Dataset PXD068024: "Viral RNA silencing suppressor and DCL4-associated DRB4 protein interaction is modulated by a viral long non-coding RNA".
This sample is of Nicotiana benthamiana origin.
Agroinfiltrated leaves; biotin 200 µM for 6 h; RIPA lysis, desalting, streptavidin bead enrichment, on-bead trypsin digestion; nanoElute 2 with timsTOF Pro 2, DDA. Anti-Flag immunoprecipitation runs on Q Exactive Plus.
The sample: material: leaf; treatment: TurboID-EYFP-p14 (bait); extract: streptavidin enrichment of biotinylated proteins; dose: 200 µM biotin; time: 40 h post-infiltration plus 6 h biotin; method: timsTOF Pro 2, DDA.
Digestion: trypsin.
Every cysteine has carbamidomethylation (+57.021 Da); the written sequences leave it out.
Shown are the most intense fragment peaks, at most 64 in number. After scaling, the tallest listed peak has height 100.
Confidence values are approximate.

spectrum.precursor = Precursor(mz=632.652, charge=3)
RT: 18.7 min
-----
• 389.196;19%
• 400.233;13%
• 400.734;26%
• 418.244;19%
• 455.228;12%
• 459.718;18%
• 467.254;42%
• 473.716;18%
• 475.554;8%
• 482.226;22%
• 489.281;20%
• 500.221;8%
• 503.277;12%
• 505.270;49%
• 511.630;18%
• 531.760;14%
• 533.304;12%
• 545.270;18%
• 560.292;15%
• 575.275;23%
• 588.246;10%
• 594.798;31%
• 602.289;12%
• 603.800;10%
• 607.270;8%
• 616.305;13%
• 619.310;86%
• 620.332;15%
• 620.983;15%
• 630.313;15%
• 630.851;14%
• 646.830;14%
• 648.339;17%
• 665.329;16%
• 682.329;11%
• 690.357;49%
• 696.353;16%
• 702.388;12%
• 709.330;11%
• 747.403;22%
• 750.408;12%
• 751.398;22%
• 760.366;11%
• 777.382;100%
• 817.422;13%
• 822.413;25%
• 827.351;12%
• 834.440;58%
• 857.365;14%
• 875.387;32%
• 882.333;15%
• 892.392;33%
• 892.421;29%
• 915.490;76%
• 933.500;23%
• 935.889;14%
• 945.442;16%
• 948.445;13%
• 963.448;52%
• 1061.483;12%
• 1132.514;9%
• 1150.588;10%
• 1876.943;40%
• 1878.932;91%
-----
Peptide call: KVASFDVSVADSANSGSVR, probability 0.99
PTMs: none; Elemental formula: C79H130N24O30; Matched intensity: 62%; From protein: 50S ribosomal protein L15, chloroplastic (LOC104248610, A0A1U7YWT3); Position in protein: 54-72; Precursor neutral mass: 1894.934 Da
Marked peaks:
* 389.196 = y8^2+
* 400.233 = y4-H2O
* 418.244 = y4
* 467.254 = b9^2+
* 473.716 = y10-NH3^2+
* 482.226 = y10^2+
* 505.270 = y5
* 531.760 = y11^2+
* 533.304 = b5
* 560.292 = b11^2+
* 575.275 = y12^2+
* 594.798 = b12-H2O^2+
* 602.289 = y6-NH3
* 603.800 = b12^2+
* 616.305 = y13-NH3^2+
* 619.310 = y6
* 630.313 = b6-H2O
* 648.339 = b6
* 682.329 = y14^2+
* 690.357 = y7
* 696.353 = b14^2+
* 747.403 = b7
* 760.366 = y8-NH3
* 777.382 = y8
* 817.422 = b8-NH3
* 834.440 = b8
* 875.387 = y9-NH3
* 892.421 = y9
* 915.490 = b9-H2O
* 933.500 = b9
* 945.442 = y10-H2O
* 963.448 = y10
* 1132.514 = y12-NH3